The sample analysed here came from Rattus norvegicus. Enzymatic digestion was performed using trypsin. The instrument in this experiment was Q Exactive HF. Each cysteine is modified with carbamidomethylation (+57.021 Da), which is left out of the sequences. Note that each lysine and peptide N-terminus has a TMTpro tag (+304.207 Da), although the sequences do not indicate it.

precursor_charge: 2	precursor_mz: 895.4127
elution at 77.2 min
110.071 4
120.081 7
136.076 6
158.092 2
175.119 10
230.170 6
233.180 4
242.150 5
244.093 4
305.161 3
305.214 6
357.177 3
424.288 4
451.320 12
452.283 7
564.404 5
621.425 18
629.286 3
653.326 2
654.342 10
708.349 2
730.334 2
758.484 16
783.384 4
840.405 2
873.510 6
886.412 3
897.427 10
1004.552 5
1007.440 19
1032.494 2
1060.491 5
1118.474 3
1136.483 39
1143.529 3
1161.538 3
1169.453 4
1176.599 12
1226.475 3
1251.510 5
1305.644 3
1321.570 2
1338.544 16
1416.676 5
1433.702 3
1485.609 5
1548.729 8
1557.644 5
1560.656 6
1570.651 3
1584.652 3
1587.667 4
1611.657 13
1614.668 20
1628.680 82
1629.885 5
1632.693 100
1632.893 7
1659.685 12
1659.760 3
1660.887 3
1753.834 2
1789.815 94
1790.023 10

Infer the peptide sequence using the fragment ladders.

The uncharged mass of the precursor at m/z 895.4127 (2+) is 1788.811 Da.

From the C-terminus, the y series, with water plus one proton (19.018) as its origin:
y1 175.119: +156.101 = R
y? 629.286: +454.167 = a gap (residues unknown)
y? 730.334: +101.048 = T
y? 1007.440: +277.106 = a gap that fits N + Y (order open)
y? 1136.483: +129.043 = E
y? 1251.510: +115.027 = D
y? 1338.544: +87.034 = S
What is left from the last y ion to MH+: 451.27 = F with the terminal +304.21

b series, read from the N-terminus, starting from a proton (1.007):
b1 452.283: +451.276 = F with the terminal +304.21
b3 654.342: +202.059 = a gap that fits A + M, or D + S (order open)
b4 783.384: +129.042 = E
b5 840.405: +57.021 = G
b6 897.427: +57.022 = G
b7 1060.491: +163.064 = Y
b8 1161.538: +101.047 = T
b9 1321.570: +160.032 = C(+57.02)
Delta mass, final b ion to full peptide (MH+ minus water): 450.24 = a gap (residues unknown)

From b 1321.570, y 175.119 and the neutral mass: 294.14 = perhaps F + F

The steps fix FSDEGGYTC[294.14 Da]R, where a mass stands for residues that they leave open.

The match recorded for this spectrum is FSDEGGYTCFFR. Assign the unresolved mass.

294.14: FF, 294.137 by calculation
The whole peptide comes to 1788.810 Da, against 1788.811 measured.

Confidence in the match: 0.99
Assignments: [(120.081, "imm. F"), (136.076, "imm. Y"), (158.092, "y1-NH3"), (175.119, "y1"), (244.093, "int. EGG"), (305.161, "y2-NH3"), (305.214, "cleaved tag"), (424.288, "a1"), (452.283, "b1"), (629.286, "y4"), (654.342, "b3"), (730.334, "y5"), (783.384, "b4"), (840.405, "b5"), (886.412, "prec-H2O++"), (897.427, "b6"), (1007.440, "y8"), (1032.494, "a7"), (1060.491, "b7"), (1118.474, "y9-H2O"), (1136.483, "y9"), (1143.529, "b8-H2O"), (1161.538, "b8"), (1251.510, "y10"), (1321.570, "b9"), (1338.544, "y11"), (1789.815, "prec")]